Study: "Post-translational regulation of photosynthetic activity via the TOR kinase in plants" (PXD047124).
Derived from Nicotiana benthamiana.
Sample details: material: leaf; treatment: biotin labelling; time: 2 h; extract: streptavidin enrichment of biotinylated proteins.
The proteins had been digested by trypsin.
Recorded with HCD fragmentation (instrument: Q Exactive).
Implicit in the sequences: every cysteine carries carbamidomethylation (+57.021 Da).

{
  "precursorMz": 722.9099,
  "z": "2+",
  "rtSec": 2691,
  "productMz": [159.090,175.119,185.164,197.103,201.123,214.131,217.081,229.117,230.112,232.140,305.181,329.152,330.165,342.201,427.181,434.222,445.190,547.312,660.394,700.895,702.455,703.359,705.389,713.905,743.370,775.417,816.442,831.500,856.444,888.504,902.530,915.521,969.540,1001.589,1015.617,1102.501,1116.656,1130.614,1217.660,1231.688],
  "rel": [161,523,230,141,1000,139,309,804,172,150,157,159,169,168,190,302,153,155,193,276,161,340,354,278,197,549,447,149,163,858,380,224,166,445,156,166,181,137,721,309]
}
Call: GRDTIAEIITSIR (secure, 99%)
PTMs: none
Calculated monoisotopic mass: 1443.8045 Da
Mass error: +0.5 ppm
Matched intensity: 27%
Backbone bonds with an ion: 9 of 12
Protein: Small ribosomal subunit protein uS8c (rps8, Q3C1M0)
Matched peaks:
175.119,y1
702.455,y6
831.500,y7
902.530,y8
1015.617,y9
1116.656,y10
1231.688,y11
214.131,b2
329.152,b3
743.370,b7
856.444,b8
969.540,b9
197.103,b2-NH3
713.905,precursor-H2O 2+
330.165,int(DTI)